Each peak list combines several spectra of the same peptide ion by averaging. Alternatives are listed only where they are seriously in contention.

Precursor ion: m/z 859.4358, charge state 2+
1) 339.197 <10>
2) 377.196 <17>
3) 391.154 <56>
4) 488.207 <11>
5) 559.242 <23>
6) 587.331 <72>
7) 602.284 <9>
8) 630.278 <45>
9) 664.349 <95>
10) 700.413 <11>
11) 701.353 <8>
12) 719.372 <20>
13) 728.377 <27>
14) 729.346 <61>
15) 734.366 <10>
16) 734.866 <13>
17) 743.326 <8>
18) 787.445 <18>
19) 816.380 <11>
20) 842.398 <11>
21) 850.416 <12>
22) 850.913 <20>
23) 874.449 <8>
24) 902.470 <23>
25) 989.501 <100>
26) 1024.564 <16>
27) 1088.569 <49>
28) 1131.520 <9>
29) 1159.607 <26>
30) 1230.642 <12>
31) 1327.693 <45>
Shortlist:
* FDQPAAVSDSLPITEK [0.99]
PTMs: none; Molecular formula: C76H120N18O27; Bond coverage: 11 of 15; Stretches of unproven order: F1-D2, P12-I13, T14-K16
Annotated peaks:
- y9, 989.501
- y13++, 664.349
- y5, 587.331
- b7, 729.346
- b3, 391.154
- y10, 1088.569
- y13, 1327.693
- b6, 630.278
- y14++, 728.377
- y11, 1159.607
- b5, 559.242
- y8, 902.470
- p-NH3++, 850.913
- y14-H2O++, 719.372
- y7, 787.445
- y3, 377.196
- y12, 1230.642
- p-H2O++, 850.416
- y6, 700.413
- b4, 488.207
- b8, 816.380
- internal-PAAV, 339.197
- a6, 602.284
- b11, 1131.520
- a7, 701.353

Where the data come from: In terms of species, the sample is from Zea mays. Fragment ions were generated by CID.